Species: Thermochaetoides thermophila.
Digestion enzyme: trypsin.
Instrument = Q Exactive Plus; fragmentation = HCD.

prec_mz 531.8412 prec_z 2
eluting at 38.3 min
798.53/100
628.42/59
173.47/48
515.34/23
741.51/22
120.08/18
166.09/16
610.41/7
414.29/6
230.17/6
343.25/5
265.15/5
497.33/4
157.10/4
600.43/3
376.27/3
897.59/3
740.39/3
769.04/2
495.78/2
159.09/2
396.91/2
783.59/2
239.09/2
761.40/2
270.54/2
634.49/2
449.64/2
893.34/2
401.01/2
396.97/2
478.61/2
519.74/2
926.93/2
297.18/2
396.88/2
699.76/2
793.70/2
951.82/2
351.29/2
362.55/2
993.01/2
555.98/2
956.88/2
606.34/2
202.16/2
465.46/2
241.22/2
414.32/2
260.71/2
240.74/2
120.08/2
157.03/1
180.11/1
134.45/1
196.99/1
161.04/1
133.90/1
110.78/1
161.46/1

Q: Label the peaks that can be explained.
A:
166.09	y1
265.15	y2
343.25	b1
414.29	b2
515.34	b3
628.42	b4
741.51	b5
798.53	b6
897.59	b7
497.33	b3-H2O
610.41	b4-H2O
600.43	a4
157.10	int GV
120.08	imm F
230.17	whole tag

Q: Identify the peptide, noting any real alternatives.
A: [+229.1629]-IATLLGVF
Confidence: near certain, 99%
Other candidates: -

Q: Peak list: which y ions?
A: y1 and y2.

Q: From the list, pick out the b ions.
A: b1, b2, b3, b4, b5, b6 and b7.